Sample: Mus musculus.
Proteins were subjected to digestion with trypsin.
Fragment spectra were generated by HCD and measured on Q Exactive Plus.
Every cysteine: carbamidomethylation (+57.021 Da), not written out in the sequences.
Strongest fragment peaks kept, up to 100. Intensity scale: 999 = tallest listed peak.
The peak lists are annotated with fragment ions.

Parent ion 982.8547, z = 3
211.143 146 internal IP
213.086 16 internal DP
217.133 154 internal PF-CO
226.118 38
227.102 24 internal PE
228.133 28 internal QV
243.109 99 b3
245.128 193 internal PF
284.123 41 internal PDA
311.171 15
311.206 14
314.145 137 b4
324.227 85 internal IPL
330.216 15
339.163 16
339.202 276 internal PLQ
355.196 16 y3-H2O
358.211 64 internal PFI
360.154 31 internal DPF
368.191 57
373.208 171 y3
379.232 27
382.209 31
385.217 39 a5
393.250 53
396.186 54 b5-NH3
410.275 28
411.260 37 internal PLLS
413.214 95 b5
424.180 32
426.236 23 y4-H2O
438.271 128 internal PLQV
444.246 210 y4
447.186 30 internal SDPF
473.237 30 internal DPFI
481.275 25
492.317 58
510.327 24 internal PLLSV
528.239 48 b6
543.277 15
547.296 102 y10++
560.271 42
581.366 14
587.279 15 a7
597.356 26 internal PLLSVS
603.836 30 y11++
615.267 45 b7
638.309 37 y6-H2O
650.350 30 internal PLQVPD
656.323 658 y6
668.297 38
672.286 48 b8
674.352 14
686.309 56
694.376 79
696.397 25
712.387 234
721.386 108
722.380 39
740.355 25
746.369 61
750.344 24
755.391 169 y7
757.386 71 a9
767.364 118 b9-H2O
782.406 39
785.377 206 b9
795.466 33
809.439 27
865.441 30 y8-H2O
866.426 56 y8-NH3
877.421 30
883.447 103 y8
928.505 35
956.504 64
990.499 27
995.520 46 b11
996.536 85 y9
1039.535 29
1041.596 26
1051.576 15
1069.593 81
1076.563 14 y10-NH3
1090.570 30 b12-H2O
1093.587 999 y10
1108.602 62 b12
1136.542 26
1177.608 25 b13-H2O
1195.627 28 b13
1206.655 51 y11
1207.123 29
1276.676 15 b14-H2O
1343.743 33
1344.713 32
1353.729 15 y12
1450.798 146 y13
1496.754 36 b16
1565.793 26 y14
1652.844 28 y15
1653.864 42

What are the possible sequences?
1. GGQAVDSGIPLLSVSDPFIPLQVPDAPEK: confident, 99%

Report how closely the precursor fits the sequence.
Calculation gives m/z 982.8535, hence an error of +1.2 ppm.